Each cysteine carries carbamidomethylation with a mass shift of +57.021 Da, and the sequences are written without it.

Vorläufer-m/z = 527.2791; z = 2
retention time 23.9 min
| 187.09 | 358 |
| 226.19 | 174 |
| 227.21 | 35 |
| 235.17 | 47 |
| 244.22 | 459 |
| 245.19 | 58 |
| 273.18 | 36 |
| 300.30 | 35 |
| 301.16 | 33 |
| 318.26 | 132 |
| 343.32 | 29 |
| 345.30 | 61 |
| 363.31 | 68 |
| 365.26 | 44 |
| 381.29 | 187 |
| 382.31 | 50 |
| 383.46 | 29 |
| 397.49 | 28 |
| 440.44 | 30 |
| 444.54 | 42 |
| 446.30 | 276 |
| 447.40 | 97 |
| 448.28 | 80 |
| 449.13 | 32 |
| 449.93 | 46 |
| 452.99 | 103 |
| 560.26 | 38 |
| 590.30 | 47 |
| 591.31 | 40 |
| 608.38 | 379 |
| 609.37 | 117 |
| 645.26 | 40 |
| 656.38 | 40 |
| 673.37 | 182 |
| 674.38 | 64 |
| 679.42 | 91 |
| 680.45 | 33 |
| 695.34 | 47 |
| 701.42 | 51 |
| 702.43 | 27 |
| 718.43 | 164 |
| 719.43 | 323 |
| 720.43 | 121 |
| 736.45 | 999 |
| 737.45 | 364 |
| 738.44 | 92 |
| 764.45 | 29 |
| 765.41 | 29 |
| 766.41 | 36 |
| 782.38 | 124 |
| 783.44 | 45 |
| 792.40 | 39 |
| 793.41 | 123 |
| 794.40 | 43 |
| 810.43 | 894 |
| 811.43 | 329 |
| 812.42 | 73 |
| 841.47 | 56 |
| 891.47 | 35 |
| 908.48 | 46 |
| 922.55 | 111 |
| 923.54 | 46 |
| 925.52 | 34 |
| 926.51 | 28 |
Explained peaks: 244.22 [y2 +PK], 381.29 [y3 +H], 608.38 [y5 +NL], 736.45 [y6 +Q], 318.26 [b2 +(ac)-M(ox)K], 446.30 [b3 +Q], 560.26 [b4 +N], 673.37 [b5 +L], 810.43 [b6 +H], 226.19 [y2-H2O], 363.31 [y3-H2O], 718.43 [y6-H2O], 719.43 [y6-NH3], 300.30 [b2-H2O], 656.38 [b5-NH3], 792.40 [b6-H2O], 793.41 [b6-NH3], 382.31 [y3 iso1], 447.40 [b3 iso1], 609.37 [y5 iso1], 674.38 [b5 iso1], 720.43 [y6-NH3 iso1], 737.45 [y6 iso1], 794.40 [b6-NH3 iso1], 811.43 [b6 iso1]
Best candidate: (ac)-M(ox)KQNLHPK
Assignment confidence: likely
Alternative assignments: (ac)-M(ox)KQNIHPK, unlikely; M(ox)K(ac)QNLHPK, unlikely

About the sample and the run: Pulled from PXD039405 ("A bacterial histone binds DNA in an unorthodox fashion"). Recorded for this sample: organism: Bdellovibrio bacteriovorus; material: cells; extract: sucrose gradient top fraction (soluble cytosolic proteins); method: LTQ Orbitrap Velos, CID, 120 min stepped gradient. The digesting enzyme was trypsin. These are CID spectra. The fragment scans are low resolution (about ±0.5 m/z).